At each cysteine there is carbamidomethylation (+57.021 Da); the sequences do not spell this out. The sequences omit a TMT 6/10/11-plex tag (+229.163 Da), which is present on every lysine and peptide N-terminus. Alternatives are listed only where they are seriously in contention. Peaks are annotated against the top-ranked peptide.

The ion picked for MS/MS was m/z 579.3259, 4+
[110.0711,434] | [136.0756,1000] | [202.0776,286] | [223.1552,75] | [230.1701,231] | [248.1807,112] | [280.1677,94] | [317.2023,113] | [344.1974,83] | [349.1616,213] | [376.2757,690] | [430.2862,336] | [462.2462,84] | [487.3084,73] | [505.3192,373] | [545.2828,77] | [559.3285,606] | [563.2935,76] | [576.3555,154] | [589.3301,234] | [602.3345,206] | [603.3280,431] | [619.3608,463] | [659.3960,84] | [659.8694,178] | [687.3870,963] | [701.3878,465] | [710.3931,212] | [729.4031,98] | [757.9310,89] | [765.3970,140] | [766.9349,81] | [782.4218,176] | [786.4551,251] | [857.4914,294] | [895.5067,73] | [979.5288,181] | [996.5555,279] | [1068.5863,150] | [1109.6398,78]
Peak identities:
m/z 376.2757: y1 +K
m/z 505.3192: y2 +E
m/z 619.3608: y3 +N
m/z 782.4218: y4 +Y
m/z 895.5067: y5 +L
m/z 996.5555: y6 +T
m/z 1109.6398: y7 +I
m/z 729.4031: y10(2+) +PNH
m/z 317.2023: b1 +S
m/z 430.2862: b2 +I
m/z 559.3285: b3 +E
m/z 687.3870: b4 +Q
m/z 786.4551: b5 +V
m/z 857.4914: b6 +A
m/z 1068.5863: b8 +PN
m/z 603.3280: b9(2+) +H
m/z 659.8694: b10(2+) +I
m/z 710.3931: b11(2+) +T
m/z 766.9349: b12(2+) +L
m/z 487.3084: y2-18
m/z 602.3345: y3-17
m/z 765.3970: y4-17
m/z 979.5288: y6-17
m/z 701.3878: b11-18(2+)
m/z 757.9310: b12-18(2+)
m/z 659.3960: a4
m/z 349.1616: internal-PNH
m/z 462.2462: internal-PNHI
m/z 563.2935: internal-PNHIT
m/z 110.0711: immonium H
m/z 136.0756: immonium Y
m/z 230.1701: cleaved tag
Candidate: SIEQVAPNHITLYNEK, probability 0.99
Modifications: only the fixed ones
Calculated mass: 2313.2734 Da
Error: +0.5 ppm
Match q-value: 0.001

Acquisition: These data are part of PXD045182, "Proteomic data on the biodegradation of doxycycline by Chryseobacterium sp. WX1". The sample was prepared from Chryseobacterium sp. P567. The sample: strain: WX1; material: cells; time: 24 h; medium: doxycycline degradation medium. Proteins were proteolysed with trypsin. Spectra were acquired by HCD fragmentation; the instrument was Orbitrap Exploris 480.